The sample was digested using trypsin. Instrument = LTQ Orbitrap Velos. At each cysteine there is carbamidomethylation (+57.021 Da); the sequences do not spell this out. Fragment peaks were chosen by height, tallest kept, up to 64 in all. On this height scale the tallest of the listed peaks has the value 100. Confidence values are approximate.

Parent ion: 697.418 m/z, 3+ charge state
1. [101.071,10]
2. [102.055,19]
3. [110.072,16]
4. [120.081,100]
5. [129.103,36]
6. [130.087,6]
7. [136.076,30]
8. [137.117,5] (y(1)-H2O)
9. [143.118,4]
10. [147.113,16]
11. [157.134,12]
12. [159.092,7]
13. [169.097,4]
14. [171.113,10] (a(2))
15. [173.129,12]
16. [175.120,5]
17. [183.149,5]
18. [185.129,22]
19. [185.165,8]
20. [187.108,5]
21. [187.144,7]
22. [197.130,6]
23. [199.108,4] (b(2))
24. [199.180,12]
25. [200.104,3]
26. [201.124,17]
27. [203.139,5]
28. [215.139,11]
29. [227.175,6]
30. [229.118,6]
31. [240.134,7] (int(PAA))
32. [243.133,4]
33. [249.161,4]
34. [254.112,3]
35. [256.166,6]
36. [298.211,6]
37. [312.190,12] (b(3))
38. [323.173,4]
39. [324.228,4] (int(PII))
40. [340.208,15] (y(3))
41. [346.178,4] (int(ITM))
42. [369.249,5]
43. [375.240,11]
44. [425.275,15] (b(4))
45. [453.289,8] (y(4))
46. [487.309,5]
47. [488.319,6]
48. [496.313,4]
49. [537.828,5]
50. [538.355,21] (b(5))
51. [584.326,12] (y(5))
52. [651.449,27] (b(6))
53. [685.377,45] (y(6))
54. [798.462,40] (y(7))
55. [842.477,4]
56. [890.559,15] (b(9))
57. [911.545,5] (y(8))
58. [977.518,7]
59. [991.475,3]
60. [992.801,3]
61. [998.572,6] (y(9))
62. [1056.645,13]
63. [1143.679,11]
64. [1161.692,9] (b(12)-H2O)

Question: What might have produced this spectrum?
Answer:
1. TPIIIIPAATTSLITMLNAK[+8.0142], very high, 99%

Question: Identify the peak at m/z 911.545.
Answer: m/z 911.545 is identified as y(8), representing the last 8 residues (LITMLNAK), charge 1+.